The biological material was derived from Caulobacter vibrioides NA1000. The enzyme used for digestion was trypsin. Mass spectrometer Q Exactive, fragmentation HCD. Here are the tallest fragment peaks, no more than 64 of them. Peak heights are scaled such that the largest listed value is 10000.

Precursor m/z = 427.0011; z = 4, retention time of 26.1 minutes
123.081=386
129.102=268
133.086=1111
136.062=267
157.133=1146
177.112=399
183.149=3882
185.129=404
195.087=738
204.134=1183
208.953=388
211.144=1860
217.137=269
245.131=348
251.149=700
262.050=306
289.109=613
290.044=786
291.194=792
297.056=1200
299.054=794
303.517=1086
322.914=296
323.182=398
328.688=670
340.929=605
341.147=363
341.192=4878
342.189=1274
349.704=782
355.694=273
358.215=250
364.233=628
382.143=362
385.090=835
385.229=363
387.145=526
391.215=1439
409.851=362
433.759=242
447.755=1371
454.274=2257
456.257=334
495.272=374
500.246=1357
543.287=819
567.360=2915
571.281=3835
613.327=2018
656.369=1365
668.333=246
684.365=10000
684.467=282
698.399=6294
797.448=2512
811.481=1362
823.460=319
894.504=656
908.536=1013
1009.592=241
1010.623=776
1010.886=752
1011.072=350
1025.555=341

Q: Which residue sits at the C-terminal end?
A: Lysine, K.

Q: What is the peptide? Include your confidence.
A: LADRVEIPIMLIHGK
Assignment confidence: confident

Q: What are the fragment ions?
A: 684.365 = b6, 698.399 = y6, 341.192 = y3, 183.149 = internal-IP-28, 567.360 = y5, 797.448 = b7, 454.274 = y4, 211.144 = internal-IP, 447.755 = b8^2, 656.369 = a6, 811.481 = y7, 500.246 = internal-DRVE, 204.134 = y2, 157.133 = a2, 303.517 = y8^3, 908.536 = y8, 349.704 = y6^2, 195.087 = internal-HG, 251.149 = internal-IH, 894.504 = b8, 364.233 = internal-LIH, 185.129 = b2, 323.182 = y3-18, 495.272 = internal-MLIH, 245.131 = internal-IM, 456.257 = b4, 217.137 = internal-IM-28, 129.102 = y1-18, 358.215 = internal-IML

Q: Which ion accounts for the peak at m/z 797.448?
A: m/z 797.448 represents b7, namely the first 7 residues (LADRVEI), charge 1+.